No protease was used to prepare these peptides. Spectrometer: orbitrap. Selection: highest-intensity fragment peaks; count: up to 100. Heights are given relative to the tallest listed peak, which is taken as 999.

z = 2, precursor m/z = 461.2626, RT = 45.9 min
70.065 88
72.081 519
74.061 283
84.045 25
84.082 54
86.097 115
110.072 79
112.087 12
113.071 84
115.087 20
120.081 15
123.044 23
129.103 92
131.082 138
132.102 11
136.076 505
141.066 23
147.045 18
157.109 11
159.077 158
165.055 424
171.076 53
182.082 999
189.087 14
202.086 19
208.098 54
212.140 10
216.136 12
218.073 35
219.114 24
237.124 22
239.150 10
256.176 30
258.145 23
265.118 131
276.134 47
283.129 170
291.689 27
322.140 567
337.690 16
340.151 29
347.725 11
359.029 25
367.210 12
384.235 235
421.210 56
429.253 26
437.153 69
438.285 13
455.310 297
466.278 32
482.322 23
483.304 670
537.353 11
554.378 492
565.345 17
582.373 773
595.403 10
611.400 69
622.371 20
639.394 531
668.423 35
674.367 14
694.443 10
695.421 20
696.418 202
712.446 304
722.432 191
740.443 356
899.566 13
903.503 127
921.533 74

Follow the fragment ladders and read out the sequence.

The neutral mass calculated from the precursor m/z 461.2626 and charge 2+ is 920.511 Da.

y ions: C-terminus first, starting mass water plus a proton (19.018):
y1 182.082: +163.064 = Y
y2 283.129: +101.047 = T
y3 340.151: +57.022 = G
What remains between the final y ion and the whole peptide (MH+)? 581.37 = a gap of unknown composition

b series, reading in from the N-terminus, initial value a proton (1.007):
b2 256.176: +255.169 = a gap that fits R + V (order open)
b3 384.235: +128.059 = Q
b4 483.304: +99.069 = V
b5 582.373: +99.069 = V
b6 639.394: +57.021 = G
b7 740.443: +101.049 = T
The gap from the last b ion to the whole peptide (MH+, less water) is 163.06, which corresponds to Y

Sequence with mass gaps: [255.169 Da]QVVGTY.

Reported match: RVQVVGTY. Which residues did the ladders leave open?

RV weighs 255.170, for the gap of 255.169.
The peptide's calculated mass is 920.508 Da.

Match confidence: 0.99
Fragment ions:
ion	m/z
imm. V	72.081
imm. T	74.061
imm. Q-NH3	84.045
imm. R-NH3	112.087
internal GT-CO	131.082
imm. Y	136.076
internal GT-H2O	141.066
internal GT	159.077
y1	182.082
b2-NH3	239.150
b2	256.176
internal VGT	258.145
y2-H2O	265.118
y2	283.129
b5++	291.689
y3-H2O	322.140
y3	340.151
b3-NH3	367.210
b3	384.235
y4-H2O	421.210
a4	455.310
b4-NH3	466.278
b4	483.304
a5	554.378
b5-NH3	565.345
b5	582.373
a6	611.400
b6-NH3	622.371
b6	639.394
a7	712.446
b7-H2O	722.432
b7	740.443